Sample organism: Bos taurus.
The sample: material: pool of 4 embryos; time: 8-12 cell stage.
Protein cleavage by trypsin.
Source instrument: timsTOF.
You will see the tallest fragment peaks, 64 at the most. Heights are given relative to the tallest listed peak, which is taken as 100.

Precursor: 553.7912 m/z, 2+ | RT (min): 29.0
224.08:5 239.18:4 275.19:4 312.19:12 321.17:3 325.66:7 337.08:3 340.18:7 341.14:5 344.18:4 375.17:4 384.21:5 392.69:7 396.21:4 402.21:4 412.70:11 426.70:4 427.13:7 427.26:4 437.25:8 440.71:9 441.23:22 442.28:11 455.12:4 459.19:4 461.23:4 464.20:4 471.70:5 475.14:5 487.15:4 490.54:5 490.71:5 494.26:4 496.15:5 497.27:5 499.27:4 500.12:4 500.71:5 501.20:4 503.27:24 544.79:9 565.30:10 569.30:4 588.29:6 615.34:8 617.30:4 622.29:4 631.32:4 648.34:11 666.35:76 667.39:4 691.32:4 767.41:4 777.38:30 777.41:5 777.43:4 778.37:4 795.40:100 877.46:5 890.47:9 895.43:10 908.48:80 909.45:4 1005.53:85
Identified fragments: y3 +YVR (437.25), y4 +Q (565.30), y5 +T (666.35), y6 +E (795.40), y7 +L (908.48), y8 +P (1005.53), y8^2 (503.27), b3 +TPL (312.19), b4 +E (441.23), y5-18 (648.34), y6-18 (777.38), y6-17 (778.37), y7-18 (890.47), y8-18^2 (494.26), precursor-18^2 (544.79), int(LET) (344.18)
Candidates:
* TPLETQYVR - confident
Modifications: none
Calculated mass: 1105.5768 Da
Bond coverage: 6 of 8
Organism: Bos taurus
Peptide ends: one end was not made by the enzyme